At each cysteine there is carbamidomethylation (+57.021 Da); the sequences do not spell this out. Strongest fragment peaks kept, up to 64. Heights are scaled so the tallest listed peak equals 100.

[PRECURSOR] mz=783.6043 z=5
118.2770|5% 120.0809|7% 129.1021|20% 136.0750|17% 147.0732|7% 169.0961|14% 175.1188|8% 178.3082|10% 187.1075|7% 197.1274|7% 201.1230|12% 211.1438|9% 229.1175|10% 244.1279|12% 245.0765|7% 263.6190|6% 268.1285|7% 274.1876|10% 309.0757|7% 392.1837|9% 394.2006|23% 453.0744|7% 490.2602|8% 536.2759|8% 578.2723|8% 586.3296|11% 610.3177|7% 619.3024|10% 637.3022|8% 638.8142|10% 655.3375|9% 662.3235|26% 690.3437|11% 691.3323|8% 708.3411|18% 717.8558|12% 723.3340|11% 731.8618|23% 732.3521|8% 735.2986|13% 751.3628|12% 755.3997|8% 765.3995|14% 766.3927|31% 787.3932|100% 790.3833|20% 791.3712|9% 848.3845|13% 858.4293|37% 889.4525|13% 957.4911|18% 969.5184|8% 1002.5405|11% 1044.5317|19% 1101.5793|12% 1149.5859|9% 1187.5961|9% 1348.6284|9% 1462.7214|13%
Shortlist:
1) VSANHQAPVKDEWPSIEKPLAPSTSSLSVAPAESEVR (confidence 90%)
Molecular formula: C171H273N47O58; Calculated mass: 3912.9858 Da; Matched intensity: 52%; Bonds covered: 15 of 36; Residues the ladder does not order: V1-S2, A3-Q6, P8-E12, P14-A21, P22-L27, S34-E35
Peak labels: {"b2-H2O": 169.10, "y1": 175.12, "b2": 187.11, "PV internal": 197.13, "SI internal": 201.12, "PL internal": 211.14, "EV internal": 229.12, "KD internal": 244.13, "DE internal": 245.08, "y2": 274.19, "y7++": 394.20, "y4": 490.26, "y5": 619.30, "b6": 637.30, "b12++": 638.81, "y6": 690.34, "b7": 708.34, "b13-NH3++": 723.33, "b13++": 731.86, "y7": 787.39, "y8": 858.43, "y9": 957.49, "y10": 1044.53, "b21++": 1149.59, "b13": 1462.72}

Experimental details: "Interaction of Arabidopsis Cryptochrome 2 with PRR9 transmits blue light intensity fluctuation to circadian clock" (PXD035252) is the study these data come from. In terms of species, the sample is from Arabidopsis thaliana. Sample details: genotype: PRR9:PRR9-GFP transgenic; material: seedlings; treatment: blue light 40 µmol m-2 s-1; time: 5 h blue light from ZT0 (ZT5); medium: MS medium with 3% sucrose; extract: GFP-Trap immunoprecipitation of PRR9-GFP, on-bead trypsin digest. Digest: trypsin. Fragmentation: HCD; instrument: Orbitrap Fusion Lumos.